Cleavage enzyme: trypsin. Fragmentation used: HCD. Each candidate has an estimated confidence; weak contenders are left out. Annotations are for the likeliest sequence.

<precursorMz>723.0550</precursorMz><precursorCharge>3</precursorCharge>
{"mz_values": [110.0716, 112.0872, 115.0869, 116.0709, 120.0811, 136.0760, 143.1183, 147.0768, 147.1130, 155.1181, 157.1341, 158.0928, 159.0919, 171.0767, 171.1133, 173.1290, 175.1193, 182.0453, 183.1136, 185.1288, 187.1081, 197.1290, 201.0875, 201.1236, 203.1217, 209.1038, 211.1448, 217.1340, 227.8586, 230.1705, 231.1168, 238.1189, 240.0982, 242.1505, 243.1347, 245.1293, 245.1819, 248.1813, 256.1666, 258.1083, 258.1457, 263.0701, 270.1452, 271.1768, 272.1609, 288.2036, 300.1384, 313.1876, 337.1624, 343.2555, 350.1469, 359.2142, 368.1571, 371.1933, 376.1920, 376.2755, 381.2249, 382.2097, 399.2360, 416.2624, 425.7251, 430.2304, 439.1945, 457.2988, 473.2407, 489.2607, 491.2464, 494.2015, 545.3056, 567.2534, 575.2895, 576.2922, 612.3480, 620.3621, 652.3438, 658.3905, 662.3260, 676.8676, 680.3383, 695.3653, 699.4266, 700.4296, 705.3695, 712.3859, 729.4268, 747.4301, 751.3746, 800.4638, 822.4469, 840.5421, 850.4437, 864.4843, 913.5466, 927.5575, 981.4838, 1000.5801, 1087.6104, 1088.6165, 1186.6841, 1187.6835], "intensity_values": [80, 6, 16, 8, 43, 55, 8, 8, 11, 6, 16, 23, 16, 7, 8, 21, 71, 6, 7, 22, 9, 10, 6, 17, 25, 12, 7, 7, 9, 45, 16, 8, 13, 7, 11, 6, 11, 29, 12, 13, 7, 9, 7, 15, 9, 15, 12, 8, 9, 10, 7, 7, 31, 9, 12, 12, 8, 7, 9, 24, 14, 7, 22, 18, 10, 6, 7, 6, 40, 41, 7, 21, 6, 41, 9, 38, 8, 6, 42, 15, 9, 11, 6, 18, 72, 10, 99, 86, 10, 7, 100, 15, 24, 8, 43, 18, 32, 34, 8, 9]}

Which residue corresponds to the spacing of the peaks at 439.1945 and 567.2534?
The distance between the peaks is 128.0589, which fits the residue mass of glutamine (Q), 128.0586.

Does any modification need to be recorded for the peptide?
No modification to report.

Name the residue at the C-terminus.
Arginine, symbol R.

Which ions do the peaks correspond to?
- b8, 850.44
- b7, 751.37
- y7, 800.46
- immonium H, 110.07
- y6, 729.43
- y1, 175.12
- b9, 981.48
- b6, 680.34
- b5, 567.25
- y4, 545.31
- y5, 658.39
- y10 M+1, 1088.62
- y10, 1087.61
- b3, 368.16
- internal-VM-CO, 203.12
- y3, 416.26
- y8, 913.55
- y1-NH3, 158.09
- b4, 439.19
- internal-LA, 185.13
- internal-SL-CO, 173.13
- y9, 1000.58
- internal-SL, 201.12
- internal-LA-CO, 157.13
- internal-VM, 231.12
- y2, 288.20
- y2-NH3, 271.18
- b8++, 425.73
- internal-EQ, 258.11
- internal-EQ-H2O, 240.10
- internal-LAA, 256.17
- b7++, 376.19
- internal-HA, 209.10
- internal-LE, 243.13
- a8, 822.45
- internal-HAQ, 337.16
- a6, 652.34
- internal-SLA, 272.16
- y3-NH3, 399.24
- internal-VS, 187.11
- internal-LEQ, 371.19
- y11 M+1, 1187.68
- internal-AV-CO, 143.12
- y11, 1186.68
- b6-H2O, 662.33
- internal-AQL, 313.19
- internal-AV, 171.11
- internal-SL-H2O, 183.11
- internal-QL, 242.15
- b11-H2O++, 575.29
- b3-H2O, 350.15
- b9++, 491.25
- immonium R-NH3, 112.09

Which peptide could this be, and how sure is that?
TEHAQLAVMVSSLAALEQLR
Estimated probability: 99%
Alternatives: nothing close